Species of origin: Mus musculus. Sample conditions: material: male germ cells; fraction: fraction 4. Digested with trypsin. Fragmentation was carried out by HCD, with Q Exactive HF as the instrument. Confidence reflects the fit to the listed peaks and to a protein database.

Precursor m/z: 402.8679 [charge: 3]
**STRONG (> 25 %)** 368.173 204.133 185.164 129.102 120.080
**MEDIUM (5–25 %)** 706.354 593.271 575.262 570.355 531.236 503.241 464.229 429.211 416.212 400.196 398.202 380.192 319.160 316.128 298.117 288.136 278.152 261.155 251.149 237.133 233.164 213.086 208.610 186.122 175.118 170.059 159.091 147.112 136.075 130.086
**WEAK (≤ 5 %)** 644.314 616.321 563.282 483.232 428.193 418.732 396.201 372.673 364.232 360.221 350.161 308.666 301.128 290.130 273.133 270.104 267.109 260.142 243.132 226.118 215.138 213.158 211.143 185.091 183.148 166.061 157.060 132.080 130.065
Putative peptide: MVHYLFPDGK
Estimated confidence: 99%
Modified residues: none
Molecular formula: C57H83N13O14S
Calculated mass: 1205.5903 Da
Share of listed intensity explained: 56%
Backbone bonds with an ion: 7 of 9
Neutral mass: 1205.582 Da
Ions assigned:
120.080 → F immonium
129.102 → y1-18
130.086 → y1-17
136.075 → Y immonium
147.112 → y1
185.091 → internal PD-28
186.122 → y2-18
204.133 → y2
208.610 → y4^2
213.086 → internal PD
237.133 → internal VH
273.133 → internal HY-28
301.128 → internal HY
319.160 → y3
350.161 → b3-18
368.173 → b3
396.201 → b6^2
398.202 → y4-18
400.196 → internal VHY
416.212 → y4
503.241 → a4
531.236 → b4
563.282 → y5
616.321 → a5
644.314 → b5